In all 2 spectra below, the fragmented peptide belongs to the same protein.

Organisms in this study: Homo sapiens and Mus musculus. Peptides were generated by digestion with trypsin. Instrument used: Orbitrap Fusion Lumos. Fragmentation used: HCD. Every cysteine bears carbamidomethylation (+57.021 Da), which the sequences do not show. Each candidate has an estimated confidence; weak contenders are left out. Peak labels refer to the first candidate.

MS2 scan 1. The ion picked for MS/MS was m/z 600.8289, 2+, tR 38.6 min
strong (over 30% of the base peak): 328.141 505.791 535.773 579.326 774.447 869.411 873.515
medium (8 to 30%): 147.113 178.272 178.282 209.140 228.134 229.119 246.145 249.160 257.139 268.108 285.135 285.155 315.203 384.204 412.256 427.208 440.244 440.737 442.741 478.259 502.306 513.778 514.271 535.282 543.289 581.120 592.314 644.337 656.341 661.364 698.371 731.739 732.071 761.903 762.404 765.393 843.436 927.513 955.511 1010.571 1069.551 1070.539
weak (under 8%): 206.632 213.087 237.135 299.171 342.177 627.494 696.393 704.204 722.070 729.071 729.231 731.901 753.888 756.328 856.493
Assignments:
HV-CO internal 209.140
y2-H2O 228.134
y2-NH3 229.119
HV internal 237.135
y2 246.145
y3-H2O 299.171
b2 328.141
b3 427.208
b7^2 442.741
b8^2 478.259
y9^2 505.791
b9^2 535.282
p-NH3^2 592.314
y6-NH3 644.337
y6 661.364
b5 696.393
y7 774.447
y8-NH3 856.493
y8 873.515
a8 927.513
b8 955.511
y9 1010.571
b9 1069.551
Match: [Carbamyl]-FHVLRTSANL
Match confidence: good, 90%

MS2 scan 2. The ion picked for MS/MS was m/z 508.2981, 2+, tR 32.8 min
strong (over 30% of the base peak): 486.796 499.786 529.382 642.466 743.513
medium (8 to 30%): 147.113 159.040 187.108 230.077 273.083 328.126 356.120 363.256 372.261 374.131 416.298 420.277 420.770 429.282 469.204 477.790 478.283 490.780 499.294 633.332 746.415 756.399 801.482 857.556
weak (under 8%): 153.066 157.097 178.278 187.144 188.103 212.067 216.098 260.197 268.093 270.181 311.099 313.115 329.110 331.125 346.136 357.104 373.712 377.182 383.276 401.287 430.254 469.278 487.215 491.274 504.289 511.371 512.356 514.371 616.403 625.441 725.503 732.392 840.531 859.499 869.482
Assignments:
y1 147.113
b1 159.040
NT-CO internal 188.103
NT internal 216.098
y2 260.197
b2 273.083
a3 346.136
b3-H2O 356.120
b3-NH3 357.104
y6-H2O^2 363.256
y6^2 372.261
b3 374.131
IIR internal 383.276
y3 416.298
y7-H2O^2 420.277
y7-NH3^2 420.770
y7^2 429.282
b4-H2O 469.204
b4 487.215
p-H2O^2 499.294
p-NH3^2 499.786
y4-H2O 511.371
y4-NH3 512.356
y4 529.382
y5-NH3 625.441
y5 642.466
y6-H2O 725.503
y6 743.513
b6 756.399
y7-NH3 840.531
y7 857.556
b7 869.482
Match: [Carbamyl]-DNTIIRLK
Match confidence: good, 90%

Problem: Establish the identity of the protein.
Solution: M-phase phosphoprotein 9 (MPHOSPH9, Q99550, Homo sapiens).

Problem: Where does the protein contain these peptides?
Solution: DNTIIRLK (707-714), FHVLRTSANL (1174-1183).

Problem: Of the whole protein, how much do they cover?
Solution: The coverage comes to 18 of 1183 residues, or 2%.